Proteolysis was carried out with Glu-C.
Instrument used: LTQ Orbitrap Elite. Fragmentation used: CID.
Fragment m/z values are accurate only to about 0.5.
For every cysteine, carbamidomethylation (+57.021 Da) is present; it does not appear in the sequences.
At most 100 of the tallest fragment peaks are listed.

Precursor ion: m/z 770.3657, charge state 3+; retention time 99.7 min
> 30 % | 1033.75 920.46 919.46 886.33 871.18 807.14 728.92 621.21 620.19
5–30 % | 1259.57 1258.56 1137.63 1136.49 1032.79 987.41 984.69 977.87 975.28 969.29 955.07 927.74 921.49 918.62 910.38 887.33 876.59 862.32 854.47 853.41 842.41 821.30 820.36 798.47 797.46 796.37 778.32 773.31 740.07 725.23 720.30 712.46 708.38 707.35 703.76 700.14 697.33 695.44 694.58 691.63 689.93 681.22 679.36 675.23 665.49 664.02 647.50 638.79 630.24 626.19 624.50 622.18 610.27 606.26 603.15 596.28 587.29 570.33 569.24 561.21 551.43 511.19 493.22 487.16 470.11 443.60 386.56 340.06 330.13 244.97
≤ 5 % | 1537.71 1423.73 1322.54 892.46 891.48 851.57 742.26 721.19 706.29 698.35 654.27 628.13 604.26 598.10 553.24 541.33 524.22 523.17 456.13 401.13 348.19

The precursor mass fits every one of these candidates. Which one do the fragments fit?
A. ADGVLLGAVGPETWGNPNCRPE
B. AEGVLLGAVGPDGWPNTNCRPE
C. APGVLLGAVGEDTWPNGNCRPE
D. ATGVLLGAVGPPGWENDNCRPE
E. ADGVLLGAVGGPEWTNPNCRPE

The answer is E, ADGVLLGAVGGPEWTNPNCRPE. The matched b and y ions number 22 for A, 11 for B, 9 for C, 8 for D and 28 for E.

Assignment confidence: fairly confident
Explained peaks:
244.97 y2
401.13 y3
561.21 y4
675.23 y5
386.56 y6 2+
886.33 y7
443.60 y7 2+
987.41 y8
587.29 y9 2+
700.14 y11 2+
728.92 y12 2+
807.14 y14 2+
842.41 y15 2+
871.18 y16 2+
927.74 y17 2+
1033.75 y19 2+
456.13 b5
569.24 b6
697.33 b8
796.37 b9
853.41 b10
910.38 b11
1136.49 b13
1322.54 b14
1423.73 b15
712.46 b15 2+
1537.71 b16
955.07 b19 2+
969.29 y8-H2O
679.36 b8-H2O
703.76 b15-H2O 2+ or b15-NH3 2+
862.32 y16-NH3 2+ or y16-H2O 2+
698.35 b8 13C
797.46 b9 13C
854.47 b10 13C
887.33 y7 13C
1137.63 b13 13C